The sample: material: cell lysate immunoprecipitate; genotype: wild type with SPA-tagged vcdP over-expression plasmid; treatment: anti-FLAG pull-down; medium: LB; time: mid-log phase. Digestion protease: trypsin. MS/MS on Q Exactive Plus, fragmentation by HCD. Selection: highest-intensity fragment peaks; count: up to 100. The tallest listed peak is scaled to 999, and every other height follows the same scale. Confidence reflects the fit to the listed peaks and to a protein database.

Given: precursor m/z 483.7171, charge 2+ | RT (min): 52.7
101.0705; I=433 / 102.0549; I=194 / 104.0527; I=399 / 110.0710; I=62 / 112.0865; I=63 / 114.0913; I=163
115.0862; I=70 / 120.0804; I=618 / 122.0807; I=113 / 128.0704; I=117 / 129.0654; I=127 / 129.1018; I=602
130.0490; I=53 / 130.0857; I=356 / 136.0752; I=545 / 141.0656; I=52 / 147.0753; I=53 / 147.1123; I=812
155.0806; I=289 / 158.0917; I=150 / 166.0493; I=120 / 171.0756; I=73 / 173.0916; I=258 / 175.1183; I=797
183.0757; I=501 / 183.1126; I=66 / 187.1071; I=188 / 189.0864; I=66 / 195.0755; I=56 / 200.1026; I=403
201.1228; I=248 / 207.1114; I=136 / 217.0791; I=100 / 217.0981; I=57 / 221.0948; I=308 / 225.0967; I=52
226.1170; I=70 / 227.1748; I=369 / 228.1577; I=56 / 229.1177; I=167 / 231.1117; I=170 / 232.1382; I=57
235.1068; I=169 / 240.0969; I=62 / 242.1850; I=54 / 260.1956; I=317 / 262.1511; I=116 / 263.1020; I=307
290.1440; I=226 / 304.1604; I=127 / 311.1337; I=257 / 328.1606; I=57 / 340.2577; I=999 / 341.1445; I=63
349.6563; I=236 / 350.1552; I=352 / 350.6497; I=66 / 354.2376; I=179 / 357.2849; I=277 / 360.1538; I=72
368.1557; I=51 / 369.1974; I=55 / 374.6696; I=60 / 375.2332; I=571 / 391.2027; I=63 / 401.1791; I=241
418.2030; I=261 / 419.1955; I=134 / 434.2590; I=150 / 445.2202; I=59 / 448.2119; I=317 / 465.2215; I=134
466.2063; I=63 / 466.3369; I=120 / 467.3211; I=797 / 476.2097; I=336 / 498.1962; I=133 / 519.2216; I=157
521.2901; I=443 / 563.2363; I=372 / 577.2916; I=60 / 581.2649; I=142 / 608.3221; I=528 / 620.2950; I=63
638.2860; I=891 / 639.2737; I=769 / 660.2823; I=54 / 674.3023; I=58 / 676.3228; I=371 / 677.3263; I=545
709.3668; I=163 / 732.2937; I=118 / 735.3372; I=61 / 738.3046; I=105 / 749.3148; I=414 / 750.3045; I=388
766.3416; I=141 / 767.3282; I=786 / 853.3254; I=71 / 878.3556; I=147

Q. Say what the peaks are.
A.
101.0705	immonium Q
102.0549	immonium E
112.0865	immonium R-NH3
136.0752	immonium Y
158.0917	y(1)-NH3
175.1183	y(1)
183.0757	b(2)-NH3
200.1026	b(2)
290.1440	y(2)
311.1337	b(3)-NH3
328.1606	b(3)
401.1791	y(3)-H2O
476.2097	y(4)
639.2737	y(5)
749.3148	y(6)-H2O
750.3045	y(6)-NH3
767.3282	y(6)
878.3556	y(7)-NH3

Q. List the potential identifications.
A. AQQYGEDR
Estimated confidence: confident, 99%

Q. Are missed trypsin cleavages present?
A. No.

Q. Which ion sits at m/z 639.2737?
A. That's y(5) at m/z 639.2737, in other words the last 5 residues (YGEDR), charge 1+.

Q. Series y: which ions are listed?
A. y1, y2, y4, y5 and y6.